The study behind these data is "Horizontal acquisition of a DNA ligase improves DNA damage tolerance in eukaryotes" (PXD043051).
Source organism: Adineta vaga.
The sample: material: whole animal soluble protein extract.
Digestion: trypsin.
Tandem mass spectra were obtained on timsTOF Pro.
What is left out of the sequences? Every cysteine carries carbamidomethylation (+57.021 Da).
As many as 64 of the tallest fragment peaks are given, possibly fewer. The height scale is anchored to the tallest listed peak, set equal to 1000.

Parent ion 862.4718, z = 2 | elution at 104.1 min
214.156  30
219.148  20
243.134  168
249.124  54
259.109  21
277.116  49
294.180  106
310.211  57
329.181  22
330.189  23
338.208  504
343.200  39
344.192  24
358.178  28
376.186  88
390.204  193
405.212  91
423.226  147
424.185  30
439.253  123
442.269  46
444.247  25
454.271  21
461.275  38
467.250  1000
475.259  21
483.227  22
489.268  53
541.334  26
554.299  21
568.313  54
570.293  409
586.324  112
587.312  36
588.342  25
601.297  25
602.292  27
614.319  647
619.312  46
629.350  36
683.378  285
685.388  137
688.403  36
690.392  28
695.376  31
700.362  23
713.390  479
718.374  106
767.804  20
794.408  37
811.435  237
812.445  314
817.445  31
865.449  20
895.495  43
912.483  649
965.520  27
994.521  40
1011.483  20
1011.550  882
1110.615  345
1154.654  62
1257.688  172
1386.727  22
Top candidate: (pyro)-QILEFVVTQLFEFK
Reliability: confident
Runners-up: none
Formula: C85H126N16O22 | Precursor error: +3.4 ppm | Matched intensity: 91% | Cleavages seen: 10 of 13 | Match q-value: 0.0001 | Precursor neutral mass: 1722.929 Da | Order taken from the database: Q1-L3, F13-K14
Ion assignments:
467.250  b4
1011.550  y8
912.483  y7
614.319  b5
338.208  b3
713.390  b6
570.293  y4
1110.615  y9
812.445  b7
683.378  y5
811.435  y6
390.204  LEF internal
1257.688  y10
243.134  LE internal
423.226  y3
685.388  a6
439.253  a4
586.324  a5
294.180  y2
405.212  y3-H2O
376.186  EFV internal
1154.654  b10
310.211  a3
249.124  EF-CO internal
489.268  LEFV internal
277.116  EF internal
442.269  VTQL internal
895.495  b8-H2O
994.521  y8-NH3
343.200  TQL internal
794.408  y6-NH3
629.350  y10²⁺
695.376  b6-H2O
424.185  FEF internal
358.178  EFV-H2O internal
329.181  VTQ internal
1386.727  y11
475.259  EFVV internal
259.109  EF-H2O internal